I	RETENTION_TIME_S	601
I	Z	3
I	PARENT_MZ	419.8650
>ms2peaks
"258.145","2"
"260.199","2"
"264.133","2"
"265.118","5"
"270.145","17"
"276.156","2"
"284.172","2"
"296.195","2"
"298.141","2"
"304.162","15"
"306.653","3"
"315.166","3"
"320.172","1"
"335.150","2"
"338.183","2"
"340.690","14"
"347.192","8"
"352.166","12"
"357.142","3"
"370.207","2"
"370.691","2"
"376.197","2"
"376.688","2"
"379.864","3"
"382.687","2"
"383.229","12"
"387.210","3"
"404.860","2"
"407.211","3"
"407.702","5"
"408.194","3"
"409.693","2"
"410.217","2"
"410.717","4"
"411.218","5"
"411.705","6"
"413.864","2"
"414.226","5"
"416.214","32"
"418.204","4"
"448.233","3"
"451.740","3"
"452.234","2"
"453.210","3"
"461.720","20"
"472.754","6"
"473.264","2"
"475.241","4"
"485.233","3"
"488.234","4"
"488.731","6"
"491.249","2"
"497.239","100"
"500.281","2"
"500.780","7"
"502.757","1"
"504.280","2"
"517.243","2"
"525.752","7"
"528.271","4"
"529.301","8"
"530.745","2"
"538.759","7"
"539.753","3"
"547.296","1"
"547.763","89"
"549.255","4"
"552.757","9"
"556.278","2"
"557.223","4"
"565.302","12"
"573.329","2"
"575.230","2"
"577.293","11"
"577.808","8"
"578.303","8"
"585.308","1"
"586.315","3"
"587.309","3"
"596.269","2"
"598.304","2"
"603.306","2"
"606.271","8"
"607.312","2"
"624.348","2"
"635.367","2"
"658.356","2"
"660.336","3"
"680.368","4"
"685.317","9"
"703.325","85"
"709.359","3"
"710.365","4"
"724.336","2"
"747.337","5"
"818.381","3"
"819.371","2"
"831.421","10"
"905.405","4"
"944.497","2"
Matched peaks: 265.12 = b_2, 335.15 = y_2, 382.69 = y_5++, 409.69 = y_6-NH3++, 413.86 = precursor-H2O+++, 418.20 = y_6++, 448.23 = y_3, 461.72 = y_7++, 488.23 = y_8-H2O++, 488.73 = y_8-NH3++, 497.24 = y_8++, 538.76 = y_9-H2O++, 547.76 = y_9++, 587.31 = y_4-NH3, 747.34 = y_5-NH3, 818.38 = y_6-NH3, 905.41 = y_7-NH3
Ranked matches:
1. YTASAC[Carbamidomethyl]RIC[Carbamidomethyl]R (near certain)
Modifications: carbamidomethylation on C6 and carbamidomethylation on C9 | Mass error: -1.8 ppm | Organism: Myxococcus xanthus | Measured neutral mass: 1256.573 Da
Probably co-isolated: SNIIKPGSDAEK, 3+, precursor 420.22. Ions: 276.16 = y_2, 315.17 = b_3, 347.19 = y_3, 549.26 = y_5, 606.27 = y_6, 703.33 = y_7, 831.42 = y_8

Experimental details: In terms of species, the sample is from Myxococcus xanthus. Cells with biotin 100 µM and cephalexin 35 µg/ml for 4 h; RIPA lysis, streptavidin bead enrichment, on-bead trypsin digest, C18 desalting; nanoLC C18 40 min gradient, Orbitrap Exploris 480, data-dependent acquisition. Proteins were subjected to digestion with trypsin. The instrument in this experiment was Orbitrap Exploris 480; ions were fragmented by HCD.